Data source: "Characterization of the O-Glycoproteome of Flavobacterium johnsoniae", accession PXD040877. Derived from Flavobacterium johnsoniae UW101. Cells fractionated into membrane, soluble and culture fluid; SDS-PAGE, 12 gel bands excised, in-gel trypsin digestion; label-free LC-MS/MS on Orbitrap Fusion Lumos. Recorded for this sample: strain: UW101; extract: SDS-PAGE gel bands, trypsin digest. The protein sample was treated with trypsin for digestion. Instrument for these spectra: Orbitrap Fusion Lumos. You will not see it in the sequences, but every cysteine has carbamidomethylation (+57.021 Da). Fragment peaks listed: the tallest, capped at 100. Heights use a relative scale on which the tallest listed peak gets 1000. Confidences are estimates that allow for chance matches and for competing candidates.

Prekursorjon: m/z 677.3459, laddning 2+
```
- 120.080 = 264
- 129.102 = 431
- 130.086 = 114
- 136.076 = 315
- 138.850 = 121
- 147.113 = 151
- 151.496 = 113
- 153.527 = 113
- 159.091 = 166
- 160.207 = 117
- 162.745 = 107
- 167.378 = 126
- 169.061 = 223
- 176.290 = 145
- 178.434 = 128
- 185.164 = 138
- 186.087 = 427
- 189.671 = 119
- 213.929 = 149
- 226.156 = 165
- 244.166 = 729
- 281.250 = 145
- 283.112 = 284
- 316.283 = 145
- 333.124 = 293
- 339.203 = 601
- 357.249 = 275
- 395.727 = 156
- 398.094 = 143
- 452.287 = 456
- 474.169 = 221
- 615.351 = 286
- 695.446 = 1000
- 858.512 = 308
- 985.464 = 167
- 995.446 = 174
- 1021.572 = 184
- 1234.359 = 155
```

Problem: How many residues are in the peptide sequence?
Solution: 11 residues long.

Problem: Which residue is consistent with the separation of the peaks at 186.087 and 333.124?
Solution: Gap of 147.037 observed, consistent with residue mass 147.035 for methionine (M) with oxidation.

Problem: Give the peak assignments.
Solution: 147.113 = y1 +K | 244.166 = y2 +P | 357.249 = y3 +I | 695.446 = y6 +PIQ | 858.512 = y7 +Y | 1021.572 = y8 +Y | 186.087 = b2 +GQ | 333.124 = b3 +M(ox) | 129.102 = y1-18 | 130.086 = y1-17 | 226.156 = y2-18 | 169.061 = b2-17 | 339.203 = int. PIQ | 452.287 = int. PIQI | 474.169 = int. M(ox)YY | 136.076 = Imm-Y

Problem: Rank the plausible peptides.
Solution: GQM(ox)YYPIQIPK, probability 99%

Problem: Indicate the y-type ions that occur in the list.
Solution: y1, y2, y3, y6, y7 and y8.

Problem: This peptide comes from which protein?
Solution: Peptidase (Fjoh_1097, A5FKZ1), residues 170 to 180.

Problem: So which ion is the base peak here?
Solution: The ion y6 accounts for m/z 695.446: the last 6 residues (PIQIPK), charge 1+.